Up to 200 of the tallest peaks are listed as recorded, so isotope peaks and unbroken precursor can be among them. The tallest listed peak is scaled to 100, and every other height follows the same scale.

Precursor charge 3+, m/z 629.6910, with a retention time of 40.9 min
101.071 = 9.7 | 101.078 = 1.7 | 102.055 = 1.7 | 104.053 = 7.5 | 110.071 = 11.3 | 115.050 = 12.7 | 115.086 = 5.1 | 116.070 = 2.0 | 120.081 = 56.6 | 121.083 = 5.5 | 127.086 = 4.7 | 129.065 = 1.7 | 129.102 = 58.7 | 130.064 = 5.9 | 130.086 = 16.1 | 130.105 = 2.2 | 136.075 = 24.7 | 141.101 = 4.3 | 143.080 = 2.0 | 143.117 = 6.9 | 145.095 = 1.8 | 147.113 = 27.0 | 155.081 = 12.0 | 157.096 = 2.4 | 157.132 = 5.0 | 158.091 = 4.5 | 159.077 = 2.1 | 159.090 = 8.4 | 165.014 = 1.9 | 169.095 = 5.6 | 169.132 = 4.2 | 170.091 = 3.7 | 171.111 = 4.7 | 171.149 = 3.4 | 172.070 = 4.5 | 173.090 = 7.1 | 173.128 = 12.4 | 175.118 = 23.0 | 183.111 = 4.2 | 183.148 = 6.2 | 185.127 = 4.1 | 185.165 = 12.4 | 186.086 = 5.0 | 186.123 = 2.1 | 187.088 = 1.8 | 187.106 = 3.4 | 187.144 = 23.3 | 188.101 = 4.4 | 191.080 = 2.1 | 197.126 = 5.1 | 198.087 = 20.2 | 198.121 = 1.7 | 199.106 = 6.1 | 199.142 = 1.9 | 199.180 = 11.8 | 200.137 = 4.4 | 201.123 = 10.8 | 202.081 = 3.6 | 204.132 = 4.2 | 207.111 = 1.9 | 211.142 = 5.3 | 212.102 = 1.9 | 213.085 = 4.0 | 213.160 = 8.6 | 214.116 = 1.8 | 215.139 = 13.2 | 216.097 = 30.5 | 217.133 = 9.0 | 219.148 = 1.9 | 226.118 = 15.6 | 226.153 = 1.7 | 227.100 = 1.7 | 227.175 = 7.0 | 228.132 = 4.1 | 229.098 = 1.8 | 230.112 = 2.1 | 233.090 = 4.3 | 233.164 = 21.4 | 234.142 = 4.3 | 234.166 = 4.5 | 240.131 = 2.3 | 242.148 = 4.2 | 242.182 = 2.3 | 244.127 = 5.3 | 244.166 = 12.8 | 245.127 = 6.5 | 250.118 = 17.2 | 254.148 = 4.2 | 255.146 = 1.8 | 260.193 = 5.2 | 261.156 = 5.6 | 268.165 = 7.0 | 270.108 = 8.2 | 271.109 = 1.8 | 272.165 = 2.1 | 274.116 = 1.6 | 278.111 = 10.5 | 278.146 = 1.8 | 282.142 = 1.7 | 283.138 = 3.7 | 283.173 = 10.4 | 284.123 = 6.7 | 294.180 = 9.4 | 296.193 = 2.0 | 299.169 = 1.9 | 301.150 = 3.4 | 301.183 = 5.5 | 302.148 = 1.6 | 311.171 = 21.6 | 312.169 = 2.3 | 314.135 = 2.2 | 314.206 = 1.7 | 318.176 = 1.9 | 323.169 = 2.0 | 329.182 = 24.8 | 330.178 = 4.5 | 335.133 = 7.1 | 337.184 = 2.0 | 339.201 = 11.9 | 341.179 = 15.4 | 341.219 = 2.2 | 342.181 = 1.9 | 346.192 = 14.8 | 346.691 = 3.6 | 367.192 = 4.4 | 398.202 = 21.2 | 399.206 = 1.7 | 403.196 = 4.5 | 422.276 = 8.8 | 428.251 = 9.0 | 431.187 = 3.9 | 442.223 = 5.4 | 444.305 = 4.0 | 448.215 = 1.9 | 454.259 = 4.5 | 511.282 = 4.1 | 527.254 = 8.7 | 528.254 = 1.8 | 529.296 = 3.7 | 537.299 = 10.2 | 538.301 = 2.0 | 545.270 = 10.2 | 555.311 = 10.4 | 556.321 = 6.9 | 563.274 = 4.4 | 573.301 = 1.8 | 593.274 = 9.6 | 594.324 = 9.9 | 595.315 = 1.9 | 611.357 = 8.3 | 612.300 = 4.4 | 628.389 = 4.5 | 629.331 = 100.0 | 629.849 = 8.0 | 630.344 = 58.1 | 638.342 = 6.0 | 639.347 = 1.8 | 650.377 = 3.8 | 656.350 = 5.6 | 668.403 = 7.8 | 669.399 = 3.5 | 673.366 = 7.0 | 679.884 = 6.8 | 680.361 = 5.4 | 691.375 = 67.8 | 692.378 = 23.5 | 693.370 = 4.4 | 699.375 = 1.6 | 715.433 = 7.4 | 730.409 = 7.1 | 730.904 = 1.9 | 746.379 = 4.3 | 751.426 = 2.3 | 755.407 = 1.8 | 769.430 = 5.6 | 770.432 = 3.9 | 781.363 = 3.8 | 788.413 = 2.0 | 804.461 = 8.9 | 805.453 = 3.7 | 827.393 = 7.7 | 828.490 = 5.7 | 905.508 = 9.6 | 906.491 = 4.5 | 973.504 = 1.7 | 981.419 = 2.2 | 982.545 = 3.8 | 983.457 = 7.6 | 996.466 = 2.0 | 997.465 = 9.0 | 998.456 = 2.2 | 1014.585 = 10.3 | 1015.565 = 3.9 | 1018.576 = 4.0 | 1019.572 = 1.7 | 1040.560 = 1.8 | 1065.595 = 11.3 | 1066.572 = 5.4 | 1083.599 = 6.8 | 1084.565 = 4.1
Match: [Carbamyl]-ATLVTPDKLTVPADKFK
ID confidence: 90%
Formula: C86H143N21O26
Calculated monoisotopic mass: 1886.0513 Da
Matched intensity: 28%
Cleavages seen: 11 of 16
Protein match: Nucleoside-diphosphate kinase (PCOR1329_LOCUS18876, A0ABN9RCM9)
Measured neutral mass: 1886.051 Da
Marked peaks:
129.10	y1-18
120.08	Imm-F
216.10	b2
147.11	y1
329.18	b3
311.17	b3-18
198.09	b2-18
130.09	y1-17
341.18	internal PDK
115.05	b1
1065.60	b10-18
555.31	internal PDKLT
537.30	y4
905.51	y8
294.18	y2
428.25	b4
804.46	y7
422.28	y3
730.41	y13^2+
268.17	internal VPA
679.88	y12^2+
1083.60	b10
284.12	internal PAD
301.18	a3
121.08	Imm-F 13C
1066.57	b10-17
188.10	a2
511.28	b5-18
982.55	b9
529.30	b5
130.11	y1-18 13C
314.14	internal TPD
538.30	y4 13C
342.18	internal PDK 13C
314.21	internal TLV

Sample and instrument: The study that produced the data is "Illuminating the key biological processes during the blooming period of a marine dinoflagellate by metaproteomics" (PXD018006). The origin of the sample is Prorocentrum donghaiense. The sample: material: cells (field phytoplankton); setting: coastal sea, dinoflagellate bloom area; extract: tryptic peptides, high-pH reversed-phase fraction. Peptides were produced with trypsin as the protease. The instrument in this experiment was Q Exactive HF; ions were fragmented by HCD.